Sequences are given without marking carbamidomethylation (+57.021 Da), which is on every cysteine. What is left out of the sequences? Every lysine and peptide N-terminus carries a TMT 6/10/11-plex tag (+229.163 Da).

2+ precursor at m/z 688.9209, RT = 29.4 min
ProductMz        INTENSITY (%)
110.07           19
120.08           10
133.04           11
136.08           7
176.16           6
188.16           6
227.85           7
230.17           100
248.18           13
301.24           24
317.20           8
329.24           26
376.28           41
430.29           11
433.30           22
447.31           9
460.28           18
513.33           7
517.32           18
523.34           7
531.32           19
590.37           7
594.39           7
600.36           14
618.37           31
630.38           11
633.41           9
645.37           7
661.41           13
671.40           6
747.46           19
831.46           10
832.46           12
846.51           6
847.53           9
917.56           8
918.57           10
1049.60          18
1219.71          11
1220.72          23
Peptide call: VMAVNSIGK 99%
Chemical formula: C55[13C]8H111N13[15N]2O16S
Theoretical neutral mass: 1375.8263 Da
Error: +0.7 ppm
Matched intensity: 52%
Bond coverage: 8 of 8
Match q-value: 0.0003
From protein: Neuronal cell adhesion molecule (NRCAM, Q92823)
Organism: Homo sapiens
Observed mass: 1375.827 Da
Assigned peaks:
- 230.17: intact tag
- 376.28: y(1)+
- 329.24: b(1)+
- 301.24: a(1)+
- 433.30: y(2)+
- 531.32: b(3)+
- 747.46: y(5)+
- 460.28: b(2)+
- 630.38: b(4)+
- 831.46: b(6)+
- 918.57: y(7)+ M+1
- 633.41: y(4)+
- 917.56: y(7)+
- 846.51: y(6)+

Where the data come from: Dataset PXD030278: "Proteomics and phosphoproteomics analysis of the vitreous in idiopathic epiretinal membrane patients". Organism of origin: Homo sapiens. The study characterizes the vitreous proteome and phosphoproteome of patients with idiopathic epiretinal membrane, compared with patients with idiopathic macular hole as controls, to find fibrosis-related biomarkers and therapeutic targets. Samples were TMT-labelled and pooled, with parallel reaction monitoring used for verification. The sample: material: vitreous humor. Digestion protease: trypsin. Fragmentation: HCD; instrument: Orbitrap Exploris 480.